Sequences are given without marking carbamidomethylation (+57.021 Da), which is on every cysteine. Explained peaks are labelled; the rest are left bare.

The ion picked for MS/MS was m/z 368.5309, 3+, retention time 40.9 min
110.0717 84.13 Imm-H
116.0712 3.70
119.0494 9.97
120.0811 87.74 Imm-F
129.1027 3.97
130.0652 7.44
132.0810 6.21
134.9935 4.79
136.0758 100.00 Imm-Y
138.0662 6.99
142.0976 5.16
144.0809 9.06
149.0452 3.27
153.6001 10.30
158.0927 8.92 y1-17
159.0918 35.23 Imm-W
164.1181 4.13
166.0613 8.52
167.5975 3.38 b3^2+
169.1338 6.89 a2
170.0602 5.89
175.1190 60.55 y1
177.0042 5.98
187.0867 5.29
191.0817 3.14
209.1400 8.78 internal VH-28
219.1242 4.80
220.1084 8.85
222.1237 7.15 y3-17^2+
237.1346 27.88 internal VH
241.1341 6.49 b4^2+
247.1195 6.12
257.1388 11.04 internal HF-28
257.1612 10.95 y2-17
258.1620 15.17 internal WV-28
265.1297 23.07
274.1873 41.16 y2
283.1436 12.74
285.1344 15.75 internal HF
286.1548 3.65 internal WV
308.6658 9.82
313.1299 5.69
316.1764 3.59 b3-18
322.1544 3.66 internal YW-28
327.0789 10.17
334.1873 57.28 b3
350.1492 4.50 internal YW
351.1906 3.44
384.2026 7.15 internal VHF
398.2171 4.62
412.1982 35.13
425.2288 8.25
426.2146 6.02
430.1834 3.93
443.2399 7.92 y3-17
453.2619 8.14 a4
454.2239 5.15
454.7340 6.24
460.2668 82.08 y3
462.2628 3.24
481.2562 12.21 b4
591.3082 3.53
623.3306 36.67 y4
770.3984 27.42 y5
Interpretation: PVHFYWVR
Probability: 0.99
Modifications: none
Precursor mass error: -0.3 ppm
Intensity explained: 75%
Cleavages seen: 5 of 7
Organism: Homo sapiens
Precursor neutral mass: 1102.571 Da
Residues whose order the peaks leave open: P1-H3

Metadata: Sample origin: Homo sapiens. The spectra were recorded with HCD fragmentation.